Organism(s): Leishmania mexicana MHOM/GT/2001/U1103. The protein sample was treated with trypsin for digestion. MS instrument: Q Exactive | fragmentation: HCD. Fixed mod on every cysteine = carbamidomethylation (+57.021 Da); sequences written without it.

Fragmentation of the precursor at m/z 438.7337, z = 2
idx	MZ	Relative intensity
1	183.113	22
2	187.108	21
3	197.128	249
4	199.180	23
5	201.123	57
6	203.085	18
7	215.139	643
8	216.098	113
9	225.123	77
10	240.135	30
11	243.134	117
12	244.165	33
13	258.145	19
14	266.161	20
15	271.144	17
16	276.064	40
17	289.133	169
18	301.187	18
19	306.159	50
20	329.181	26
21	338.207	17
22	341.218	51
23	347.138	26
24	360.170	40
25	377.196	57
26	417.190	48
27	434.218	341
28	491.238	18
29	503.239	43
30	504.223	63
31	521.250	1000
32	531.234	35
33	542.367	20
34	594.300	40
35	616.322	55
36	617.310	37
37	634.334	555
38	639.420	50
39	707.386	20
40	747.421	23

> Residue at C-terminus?
R, that is, arginine.

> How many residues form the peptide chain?
Peptide length = 8 residues.

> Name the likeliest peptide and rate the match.
- ELLSGAMR, 99%

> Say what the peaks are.
| m/z | ion |
|---|---|
| 183.11 | internal-LS-18 |
| 201.12 | internal-LS |
| 203.09 | internal-AM |
| 215.14 | a2 |
| 216.10 | internal-SGA |
| 225.12 | b2-18 |
| 240.14 | internal-LSG-18 |
| 243.13 | b2 |
| 258.15 | internal-LSG |
| 289.13 | y2-17 |
| 306.16 | y2 |
| 329.18 | internal-LSGA |
| 338.21 | b3-18 |
| 347.14 | internal-SGAM |
| 360.17 | y3-17 |
| 377.20 | y3 |
| 417.19 | y4-17 |
| 434.22 | y4 |
| 503.24 | y5-18 |
| 504.22 | y5-17 |
| 521.25 | y5 |
| 616.32 | y6-18 |
| 617.31 | y6-17 |
| 634.33 | y6 |
| 747.42 | y7 |